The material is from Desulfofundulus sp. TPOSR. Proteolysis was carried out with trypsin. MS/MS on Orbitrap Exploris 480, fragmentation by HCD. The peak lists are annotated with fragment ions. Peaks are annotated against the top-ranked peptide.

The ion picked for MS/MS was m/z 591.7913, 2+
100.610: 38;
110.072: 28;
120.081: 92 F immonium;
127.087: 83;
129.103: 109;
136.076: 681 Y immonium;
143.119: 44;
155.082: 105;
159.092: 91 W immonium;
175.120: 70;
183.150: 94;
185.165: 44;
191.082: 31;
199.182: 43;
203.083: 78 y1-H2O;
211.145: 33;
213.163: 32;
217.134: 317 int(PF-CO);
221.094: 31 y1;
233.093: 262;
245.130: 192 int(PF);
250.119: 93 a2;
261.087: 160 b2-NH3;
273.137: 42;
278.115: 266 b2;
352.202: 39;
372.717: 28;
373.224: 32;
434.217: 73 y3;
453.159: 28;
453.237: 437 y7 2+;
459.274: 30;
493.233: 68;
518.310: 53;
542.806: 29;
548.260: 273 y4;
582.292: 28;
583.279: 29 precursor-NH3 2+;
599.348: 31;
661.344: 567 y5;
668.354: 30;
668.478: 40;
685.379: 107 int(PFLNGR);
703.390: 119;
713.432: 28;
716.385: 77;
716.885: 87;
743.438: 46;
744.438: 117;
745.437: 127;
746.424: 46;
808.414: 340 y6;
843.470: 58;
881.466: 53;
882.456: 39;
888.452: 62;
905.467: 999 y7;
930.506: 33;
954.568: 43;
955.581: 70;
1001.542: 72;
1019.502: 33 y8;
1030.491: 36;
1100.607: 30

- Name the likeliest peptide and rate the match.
  YNPFLNGRW[+15.9949]
P(correct): 0.90

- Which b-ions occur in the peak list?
  b2.